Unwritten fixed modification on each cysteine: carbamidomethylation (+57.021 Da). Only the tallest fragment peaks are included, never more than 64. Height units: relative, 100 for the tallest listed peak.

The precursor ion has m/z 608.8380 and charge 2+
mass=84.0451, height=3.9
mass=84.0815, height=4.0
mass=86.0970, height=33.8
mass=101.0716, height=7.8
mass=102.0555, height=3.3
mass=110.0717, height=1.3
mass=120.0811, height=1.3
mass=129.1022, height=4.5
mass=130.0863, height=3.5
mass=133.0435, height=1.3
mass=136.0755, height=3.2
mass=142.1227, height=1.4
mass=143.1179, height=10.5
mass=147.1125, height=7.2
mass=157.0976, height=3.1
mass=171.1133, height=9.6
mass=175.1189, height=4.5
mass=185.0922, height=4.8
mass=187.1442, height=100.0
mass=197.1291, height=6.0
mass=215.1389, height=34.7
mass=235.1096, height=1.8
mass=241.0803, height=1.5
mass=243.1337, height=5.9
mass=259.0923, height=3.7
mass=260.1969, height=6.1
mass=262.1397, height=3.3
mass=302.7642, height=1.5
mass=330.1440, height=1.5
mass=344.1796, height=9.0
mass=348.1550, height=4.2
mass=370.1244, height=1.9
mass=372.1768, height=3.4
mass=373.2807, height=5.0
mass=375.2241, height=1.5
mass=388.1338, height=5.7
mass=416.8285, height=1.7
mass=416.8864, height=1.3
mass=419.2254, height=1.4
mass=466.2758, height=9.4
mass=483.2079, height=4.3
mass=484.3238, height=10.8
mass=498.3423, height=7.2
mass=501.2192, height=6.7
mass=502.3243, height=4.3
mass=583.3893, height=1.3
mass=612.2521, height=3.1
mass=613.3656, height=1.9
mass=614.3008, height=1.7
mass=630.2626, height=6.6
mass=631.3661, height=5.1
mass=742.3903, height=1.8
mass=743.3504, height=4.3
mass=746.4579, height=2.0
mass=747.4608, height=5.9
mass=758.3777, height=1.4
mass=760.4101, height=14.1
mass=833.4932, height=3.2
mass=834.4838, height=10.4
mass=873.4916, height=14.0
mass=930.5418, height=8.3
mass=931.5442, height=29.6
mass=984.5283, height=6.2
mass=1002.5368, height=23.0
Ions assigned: 84.05 [immonium E-H2O], 84.08 [immonium K-NH3], 86.10 [immonium L/I], 102.06 [immonium E], 129.10 [y1-H2O], 130.09 [y1-NH3], 147.11 [y1], 187.14 [a2], 197.13 [b2-H2O], 215.14 [b2], 241.08 [int. EE-H2O], 243.13 [int. LE], 259.09 [int. EE], 260.20 [y2], 344.18 [b3], 370.12 [int. EEE-H2O], 372.18 [int. EIE], 373.28 [y3], 388.13 [int. EEE], 501.22 [int. EIEE], 502.32 [y4], 631.37 [y5], 760.41 [y6], 873.49 [y7], 984.53 [y8-H2O], 1002.54 [y8]
Putative IDs:
* TLEIEEEILK | 0.99
Mods: none | Precursor error: +1.3 ppm | Bond coverage: 8 of 9 | Measured neutral mass: 1215.661 Da | Order not fixed by the main ion series: T1-L2
Probably mixed in: AVIPSYVPLVR/2 at m/z 607.37, with 171.11 [b2], 175.12 [y1], 484.32 [y4], 583.39 [y5], 746.46 [y6], 833.49 [y7], 930.54 [y8]

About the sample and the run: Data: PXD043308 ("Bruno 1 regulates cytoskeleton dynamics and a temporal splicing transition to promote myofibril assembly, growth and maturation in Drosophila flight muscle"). The biological material was derived from Drosophila melanogaster. Conditions of this sample: material: flight muscle. Proteins were subjected to digestion with trypsin. Instrument: Q Exactive HF (fragmentation by HCD).